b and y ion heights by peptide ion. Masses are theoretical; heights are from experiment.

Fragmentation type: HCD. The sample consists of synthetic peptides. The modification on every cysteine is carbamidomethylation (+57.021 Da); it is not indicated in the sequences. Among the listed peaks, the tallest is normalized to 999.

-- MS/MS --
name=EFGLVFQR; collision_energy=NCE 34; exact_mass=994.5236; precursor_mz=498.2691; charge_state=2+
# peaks
175.119 (234) [y1+]
275.161 (21) [y4++]
277.118 (56) [b2+]
303.178 (152) [y2+]
331.703 (1) [y5++]
334.140 (78) [b3+]
433.748 (1) [y7++]
447.224 (11) [b4+]
450.246 (929) [y3+]
546.292 (2) [b5+]
549.314 (999) [y4+]
662.398 (120) [y5+]
719.420 (742) [y6+]
866.488 (31) [y7+]

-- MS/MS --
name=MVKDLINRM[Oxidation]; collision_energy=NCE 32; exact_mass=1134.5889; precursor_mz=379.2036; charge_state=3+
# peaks
166.053 (52) [y1+]
231.116 (53) [b2+]
237.623 (12) [b4++]
322.154 (86) [y2+]
359.211 (23) [b3+]
436.197 (999) [y3+]
453.247 (101) [y7++]
474.238 (256) [b4+]
502.781 (15) [y8++]
549.281 (189) [y4+]
587.322 (170) [b5+]
662.365 (122) [y5+]
777.392 (267) [y6+]
905.487 (14) [y7+]

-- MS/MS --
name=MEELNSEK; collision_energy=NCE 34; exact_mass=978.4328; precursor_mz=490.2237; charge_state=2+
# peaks
147.113 (827) [y1+]
261.090 (476) [b2+]
276.155 (240) [y2+]
295.661 (81) [y5++]
363.187 (623) [y3+]
390.133 (170) [b3+]
477.230 (429) [y4+]
590.314 (381) [y5+]
719.357 (999) [y6+]
848.400 (818) [y7+]